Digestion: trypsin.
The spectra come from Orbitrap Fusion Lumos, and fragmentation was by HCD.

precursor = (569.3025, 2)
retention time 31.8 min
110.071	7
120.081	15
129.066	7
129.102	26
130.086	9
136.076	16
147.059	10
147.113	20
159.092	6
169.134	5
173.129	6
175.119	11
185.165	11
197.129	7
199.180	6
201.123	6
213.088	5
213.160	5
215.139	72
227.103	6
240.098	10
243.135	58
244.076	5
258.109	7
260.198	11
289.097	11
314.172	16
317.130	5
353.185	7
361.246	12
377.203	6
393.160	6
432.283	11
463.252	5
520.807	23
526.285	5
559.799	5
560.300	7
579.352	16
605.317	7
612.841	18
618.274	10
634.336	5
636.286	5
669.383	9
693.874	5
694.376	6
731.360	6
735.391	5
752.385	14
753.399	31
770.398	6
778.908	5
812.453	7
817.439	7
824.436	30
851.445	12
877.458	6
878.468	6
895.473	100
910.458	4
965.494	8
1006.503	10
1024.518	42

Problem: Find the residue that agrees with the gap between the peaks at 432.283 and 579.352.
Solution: Here the gap is 147.069, a match for phenylalanine (F) with its residue mass of 147.068.

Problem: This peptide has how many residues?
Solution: A total of 10 residues.

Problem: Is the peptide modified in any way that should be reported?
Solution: Yes, the following: propionamide on C5.

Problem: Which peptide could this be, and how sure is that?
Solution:
1. IEAAC(+71.04)FATIK: probable

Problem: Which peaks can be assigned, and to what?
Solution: 147.113 is y(1)+ +K; 260.198 is y(2)+ +I; 361.246 is y(3)+ +T; 432.283 is y(4)+ +A; 579.352 is y(5)+ +F; 753.399 is y(6)+ +C(+71.04); 377.203 is y(6)++; 824.436 is y(7)+ +A; 895.473 is y(8)+ +A; 1024.518 is y(9)+ +E; 243.135 is b(2)+ +IE; 314.172 is b(3)+ +A; 129.102 is y(1)-H2O+; 130.086 is y(1)-NH3+; 735.391 is y(6)-H2O+; 877.458 is y(8)-H2O+; 1006.503 is y(9)-H2O+; 215.139 is a(2)+; 560.300 is parent-H2O++; 317.130 is internal AAC(+71.04); 393.160 is internal AC(+71.04)F; 120.081 is imm(F); 878.468 is y(8)-H2O+ isotope

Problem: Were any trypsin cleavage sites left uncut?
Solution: None.

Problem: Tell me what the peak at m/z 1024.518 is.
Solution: For m/z 1024.518, the assignment is y(9)+: the last 9 residues (EAACFATIK), charge 1+.

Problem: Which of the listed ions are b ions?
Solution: b2 and b3.